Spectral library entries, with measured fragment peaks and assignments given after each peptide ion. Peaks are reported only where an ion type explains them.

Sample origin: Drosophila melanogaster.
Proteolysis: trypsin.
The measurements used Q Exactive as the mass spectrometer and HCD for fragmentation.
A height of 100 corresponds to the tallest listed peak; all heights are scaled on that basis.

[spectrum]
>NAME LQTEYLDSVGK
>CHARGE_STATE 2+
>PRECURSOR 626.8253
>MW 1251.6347
101.071|24 (immonium Q)
102.055|18 (immonium E)
129.102|61 (y1-H2O)
130.086|26 (y1-NH3)
136.076|68 (immonium Y)
147.113|44 (y1)
186.123|18 (y2-H2O)
201.123|39 (LD-CO internal)
203.102|15 (TE-CO internal)
204.134|72 (y2)
213.087|13 (TE-H2O internal)
214.155|19 (a2)
225.123|57 (b2-NH3)
229.116|9 (LD internal)
231.097|29 (TE internal)
242.150|100 (b2)
265.118|11 (EY-CO internal)
277.155|9 (YL internal)
293.112|13 (EY internal)
303.202|25 (y3)
376.150|12 (TEY-H2O internal)
390.234|57 (y4)
392.181|19 (YLD internal)
394.160|34 (TEY internal)
505.261|51 (y5)
561.279|19 (y10-H2O++)
618.350|36 (y6)
781.409|48 (y7)
910.451|20 (y8)
1011.499|82 (y9)
1122.526|14 (y10-NH3)
Conf.: high

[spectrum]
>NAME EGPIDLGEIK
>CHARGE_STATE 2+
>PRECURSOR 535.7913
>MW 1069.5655
102.055|14 (a1)
129.102|58 (y1-H2O)
130.086|21 (y1-NH3)
147.113|41 (y1)
169.061|10 (b2-H2O)
187.071|14 (b2)
242.185|6 (y2-H2O)
260.196|44 (y2)
266.113|53 (b3-H2O)
286.140|8 (DLG internal)
300.155|19 (LGE internal)
326.171|21 (PID internal)
379.196|7 (b4-H2O)
415.182|27 (DLGE internal)
442.757|18 (y8++)
446.260|33 (y4)
494.223|11 (b5-H2O)
559.344|40 (y5)
625.314|6 (b6)
674.371|100 (y6)
787.457|25 (y7)
884.499|7 (y8)
Conf.: high